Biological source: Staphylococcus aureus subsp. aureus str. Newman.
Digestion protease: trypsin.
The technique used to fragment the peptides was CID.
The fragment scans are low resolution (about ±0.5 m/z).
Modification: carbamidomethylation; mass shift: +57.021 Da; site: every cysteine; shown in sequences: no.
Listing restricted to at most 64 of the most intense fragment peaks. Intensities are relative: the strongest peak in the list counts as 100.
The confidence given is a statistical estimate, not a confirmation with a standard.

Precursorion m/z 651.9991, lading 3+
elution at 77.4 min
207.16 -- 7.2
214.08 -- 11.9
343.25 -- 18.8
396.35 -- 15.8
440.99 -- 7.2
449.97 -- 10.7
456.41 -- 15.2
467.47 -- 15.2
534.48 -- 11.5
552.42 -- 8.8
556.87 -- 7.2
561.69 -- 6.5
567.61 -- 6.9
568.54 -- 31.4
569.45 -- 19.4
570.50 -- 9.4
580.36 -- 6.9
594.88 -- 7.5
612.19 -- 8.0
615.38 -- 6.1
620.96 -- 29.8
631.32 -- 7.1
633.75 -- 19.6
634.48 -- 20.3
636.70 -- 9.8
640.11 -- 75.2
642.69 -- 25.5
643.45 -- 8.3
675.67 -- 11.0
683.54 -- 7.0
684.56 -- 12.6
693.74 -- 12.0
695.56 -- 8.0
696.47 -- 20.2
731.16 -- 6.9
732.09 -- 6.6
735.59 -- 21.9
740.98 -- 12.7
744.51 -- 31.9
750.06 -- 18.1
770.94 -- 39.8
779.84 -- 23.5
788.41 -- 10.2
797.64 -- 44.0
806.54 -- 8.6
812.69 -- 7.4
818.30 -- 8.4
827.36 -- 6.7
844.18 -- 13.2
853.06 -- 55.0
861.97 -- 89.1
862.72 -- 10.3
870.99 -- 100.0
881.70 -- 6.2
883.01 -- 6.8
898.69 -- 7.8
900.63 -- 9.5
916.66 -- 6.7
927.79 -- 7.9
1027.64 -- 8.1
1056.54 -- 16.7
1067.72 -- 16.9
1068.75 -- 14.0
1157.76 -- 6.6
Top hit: NVEILNEDETTQTALQK[Label:13C(6)15N(2)], confident, 99%
Organism: Staphylococcus aureus; Residues whose order the peaks leave open: N1-V2, L5-N6, L15-Q16
Fragment matches:
214.08 → b2
343.25 → b3
396.35 → y3
440.99 → y8-H2O++
449.97 → y8++
456.41 → b4
467.47 → y4
552.42 → b5-NH3
568.54 → y5
620.96 → b11-H2O++
636.70 → y11++
683.54 → b6
693.74 → y12++ or b12++
696.47 → y6
735.59 → b13-H2O++
744.51 → b13++
750.06 → y13++
770.94 → b14-H2O++
779.84 → b14++
797.64 → y7
806.54 → y14++
812.69 → b7
870.99 → y15++
898.69 → y8
900.63 → b16++
927.79 → b8
1027.64 → y9
1056.54 → b9
1157.76 → b10